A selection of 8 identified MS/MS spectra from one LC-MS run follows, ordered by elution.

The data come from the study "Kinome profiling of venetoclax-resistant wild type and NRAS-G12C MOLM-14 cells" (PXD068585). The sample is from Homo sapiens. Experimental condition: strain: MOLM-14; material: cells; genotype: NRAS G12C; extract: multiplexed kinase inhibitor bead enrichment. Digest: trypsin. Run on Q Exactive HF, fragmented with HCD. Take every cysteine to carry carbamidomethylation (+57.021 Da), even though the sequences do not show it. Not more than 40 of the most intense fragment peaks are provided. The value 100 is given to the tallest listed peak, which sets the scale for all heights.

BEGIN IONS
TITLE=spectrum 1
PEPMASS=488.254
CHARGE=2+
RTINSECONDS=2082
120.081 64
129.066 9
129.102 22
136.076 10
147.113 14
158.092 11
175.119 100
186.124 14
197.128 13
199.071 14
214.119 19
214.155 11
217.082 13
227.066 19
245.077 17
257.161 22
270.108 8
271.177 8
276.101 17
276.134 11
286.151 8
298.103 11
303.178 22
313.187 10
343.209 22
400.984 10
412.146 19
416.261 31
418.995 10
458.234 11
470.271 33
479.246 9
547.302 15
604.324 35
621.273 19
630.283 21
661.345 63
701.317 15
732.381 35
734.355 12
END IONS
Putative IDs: {"QLLSEEEK": "90%"}
Bond coverage: 3 of 7
Marked peaks: y1-18 129.102, y5 621.273, y1 147.113, y6 734.355, a2 214.155, parent-18(2+) 479.246

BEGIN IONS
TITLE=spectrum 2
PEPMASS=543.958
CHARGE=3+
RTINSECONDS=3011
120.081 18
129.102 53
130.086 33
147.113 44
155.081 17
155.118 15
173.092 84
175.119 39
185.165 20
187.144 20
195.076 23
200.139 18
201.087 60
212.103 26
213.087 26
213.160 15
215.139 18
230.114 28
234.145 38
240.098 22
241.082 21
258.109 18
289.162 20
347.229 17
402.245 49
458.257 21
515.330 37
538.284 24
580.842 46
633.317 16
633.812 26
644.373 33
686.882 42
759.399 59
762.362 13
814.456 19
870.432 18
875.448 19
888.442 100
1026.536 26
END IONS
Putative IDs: {"QEPDKRPVFADISK": "90%"}
Bond coverage: 5 of 13
Marked peaks: y1-18 129.102, y10(2+) 580.842, y1 147.113, y12(2+) 686.882, y2 234.145, y1-17 130.086, a2 230.114, b11-17(2+) 633.812, parent-17(3+) 538.284, b2-18 240.098, b2-17 241.082, y12(3+) 458.257, b2 258.109, immonium F 120.081, y3 347.229, b11-18(2+) 633.317

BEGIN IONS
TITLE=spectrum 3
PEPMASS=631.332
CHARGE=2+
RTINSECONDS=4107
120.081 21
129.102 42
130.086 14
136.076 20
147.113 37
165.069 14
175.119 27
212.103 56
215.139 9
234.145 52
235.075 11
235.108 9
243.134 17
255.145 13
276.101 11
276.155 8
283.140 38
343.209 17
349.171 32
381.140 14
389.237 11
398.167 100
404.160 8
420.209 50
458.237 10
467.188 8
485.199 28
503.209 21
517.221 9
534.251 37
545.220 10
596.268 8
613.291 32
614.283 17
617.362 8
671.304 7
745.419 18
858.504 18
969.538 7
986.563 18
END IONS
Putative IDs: {"M[Oxidation]QQLQESLLR": "90%"}
Bond coverage: 5 of 9
Marked peaks: b2-64 212.103, y1 175.119, y6 745.419, y7 858.504, y8 986.563, b2 276.101, b3 404.160, y5 617.362, y8-17 969.538

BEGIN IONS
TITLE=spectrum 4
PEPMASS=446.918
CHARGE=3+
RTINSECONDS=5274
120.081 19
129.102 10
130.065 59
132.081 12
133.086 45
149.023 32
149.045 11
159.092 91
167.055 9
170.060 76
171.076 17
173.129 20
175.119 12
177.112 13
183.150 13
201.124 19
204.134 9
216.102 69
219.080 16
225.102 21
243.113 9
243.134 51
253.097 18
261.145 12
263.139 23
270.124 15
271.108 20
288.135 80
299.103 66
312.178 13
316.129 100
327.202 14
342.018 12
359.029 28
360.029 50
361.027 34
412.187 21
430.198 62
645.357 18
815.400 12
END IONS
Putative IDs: {"SLLPLSTSLDHR": "90%"}
Bond coverage: 4 of 11
Marked peaks: a2 173.129, b2 201.124, y2 312.178, y1 175.119, y7 815.400

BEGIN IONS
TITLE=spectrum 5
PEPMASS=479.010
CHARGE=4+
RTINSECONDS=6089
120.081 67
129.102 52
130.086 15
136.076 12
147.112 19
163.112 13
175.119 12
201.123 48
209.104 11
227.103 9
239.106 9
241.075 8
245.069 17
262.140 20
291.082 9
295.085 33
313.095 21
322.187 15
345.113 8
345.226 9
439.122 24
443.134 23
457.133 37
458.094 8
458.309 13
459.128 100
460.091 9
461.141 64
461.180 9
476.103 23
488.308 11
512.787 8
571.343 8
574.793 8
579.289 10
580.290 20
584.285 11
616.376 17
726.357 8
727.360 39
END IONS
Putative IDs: {"IAHFDLKPENIM[Oxidation]LLDK": "90%"}
Bond coverage: 5 of 15
Marked peaks: immonium F 120.081, y1-18 129.102, y2 262.140, y1 147.112, y1-17 130.086, b3 322.187, y4 488.308, b5 584.285, b10-17(2+) 574.793, y5-64 571.343

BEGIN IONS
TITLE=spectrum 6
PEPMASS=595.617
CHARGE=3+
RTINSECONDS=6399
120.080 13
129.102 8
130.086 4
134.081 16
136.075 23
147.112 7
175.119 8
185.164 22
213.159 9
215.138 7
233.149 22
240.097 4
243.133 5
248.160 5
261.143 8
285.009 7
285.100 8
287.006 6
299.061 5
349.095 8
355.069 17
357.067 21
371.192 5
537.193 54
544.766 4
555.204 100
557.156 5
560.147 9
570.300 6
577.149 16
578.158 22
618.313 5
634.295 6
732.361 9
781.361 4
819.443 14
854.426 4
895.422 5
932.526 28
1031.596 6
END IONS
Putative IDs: {"EEEIEFLYNENTVR": "90%"}
Bond coverage: 4 of 13
Marked peaks: immonium Y 136.075, immonium F 120.080, y6 732.361, y1 175.119, y10-17(2+) 634.295, y7 895.422, y5 618.313

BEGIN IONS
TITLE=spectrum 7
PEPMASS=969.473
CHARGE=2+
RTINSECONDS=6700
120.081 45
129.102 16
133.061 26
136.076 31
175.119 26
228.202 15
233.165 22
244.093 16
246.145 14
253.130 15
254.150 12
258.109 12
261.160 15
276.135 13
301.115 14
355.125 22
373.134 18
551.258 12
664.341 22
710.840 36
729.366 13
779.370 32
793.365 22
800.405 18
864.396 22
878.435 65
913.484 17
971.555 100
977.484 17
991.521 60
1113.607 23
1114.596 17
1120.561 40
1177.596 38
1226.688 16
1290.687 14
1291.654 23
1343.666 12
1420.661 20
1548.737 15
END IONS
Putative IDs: {"EDQFQLSLLAAM[Oxidation]GNTQR": "99%"}
Bond coverage: 8 of 16
Marked peaks: immonium F 120.081, y11 1177.596, y1 175.119, y11-64 1113.607, y8 864.396, b3-18 355.125, y7 793.365, b13 1420.661, b3 373.134, y8-64 800.405, y9-64 913.484, y9 977.484, y12-64 1226.688, y12 1290.687, y7-64 729.366

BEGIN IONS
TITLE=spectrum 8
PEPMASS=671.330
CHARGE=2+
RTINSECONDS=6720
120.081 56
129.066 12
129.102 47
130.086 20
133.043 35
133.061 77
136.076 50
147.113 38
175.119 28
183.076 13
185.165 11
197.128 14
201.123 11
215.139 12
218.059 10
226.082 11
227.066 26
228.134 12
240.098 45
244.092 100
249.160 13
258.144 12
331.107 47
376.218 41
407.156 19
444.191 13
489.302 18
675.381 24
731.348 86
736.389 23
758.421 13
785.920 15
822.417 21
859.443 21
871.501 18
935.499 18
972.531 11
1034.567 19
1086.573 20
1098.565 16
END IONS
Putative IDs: {"DQYLM[Oxidation]WLTQK": "99%"}
Bond coverage: 7 of 9
Marked peaks: b2 244.092, immonium Y 136.076, y1-18 129.102, y3 376.218, y1 147.113, b2-17 227.066, y5 675.381, y6 822.417, y1-17 130.086, b3 407.156, y8-64 1034.567, y4 489.302, y7-64 871.501, y7 935.499, y8 1098.565, y6-64 758.421, y2-17 258.144, b2-18 226.082